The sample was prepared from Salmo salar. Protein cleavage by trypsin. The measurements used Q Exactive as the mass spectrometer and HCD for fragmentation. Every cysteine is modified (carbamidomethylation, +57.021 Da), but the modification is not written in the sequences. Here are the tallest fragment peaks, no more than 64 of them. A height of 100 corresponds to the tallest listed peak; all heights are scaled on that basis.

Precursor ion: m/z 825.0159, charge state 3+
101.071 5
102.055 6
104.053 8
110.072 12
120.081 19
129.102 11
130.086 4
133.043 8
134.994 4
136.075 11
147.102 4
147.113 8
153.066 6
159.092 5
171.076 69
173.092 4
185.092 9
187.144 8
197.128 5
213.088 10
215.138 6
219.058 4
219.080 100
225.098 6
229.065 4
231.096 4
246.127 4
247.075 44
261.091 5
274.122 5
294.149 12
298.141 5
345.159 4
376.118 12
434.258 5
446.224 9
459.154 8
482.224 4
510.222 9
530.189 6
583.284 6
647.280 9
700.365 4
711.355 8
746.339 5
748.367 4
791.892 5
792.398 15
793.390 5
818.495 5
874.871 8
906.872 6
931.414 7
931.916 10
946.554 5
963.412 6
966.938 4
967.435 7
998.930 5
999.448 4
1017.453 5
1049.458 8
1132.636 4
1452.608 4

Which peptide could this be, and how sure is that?
DMETALCLSHDFFCVHSEM(ox)K
Certainty: almost certain, 99%
Also possible: -

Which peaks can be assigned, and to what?
102.055 (imm. E); 104.053 (imm. M); 110.072 (imm. H); 120.081 (imm. F); 129.102 (y1-H2O); 130.086 (y1-NH3); 133.043 (imm. C(cam)); 147.113 (y1); 173.092 (int. TA); 213.088 (int. ET-H2O); 219.080 (a2); 225.098 (int. SH); 229.065 (b2-H2O); 231.096 (int. ET); 246.127 (int. LC-CO); 247.075 (b2); 261.091 (int. ME); 274.122 (int. LC); 294.149 (y2); 345.159 (int. ALC); 376.118 (b3); 446.224 (y4-CH4SO); 459.154 (b4-H2O); 510.222 (y4); 530.189 (b5-H2O); 583.284 (y5-CH4SO); 647.280 (y5); 746.339 (y6); 906.872 (y14++); 931.414 (y15-CH4SO++); 931.916 (y15-CH4SO++ M+1); 963.412 (y15++); 966.938 (y16-CH4SO++); 967.435 (y16-CH4SO++ M+1); 998.930 (y16++); 1049.458 (y17++); 1452.608 (y11)

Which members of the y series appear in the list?
y1, y2, y4, y5, y6, y11, y14, y15, y16 and y17.

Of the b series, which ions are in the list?
b2 and b3.

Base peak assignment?
The peak at m/z 219.080 is the ion a2, which here means the first 2 residues (DM), charge 1+, minus CO.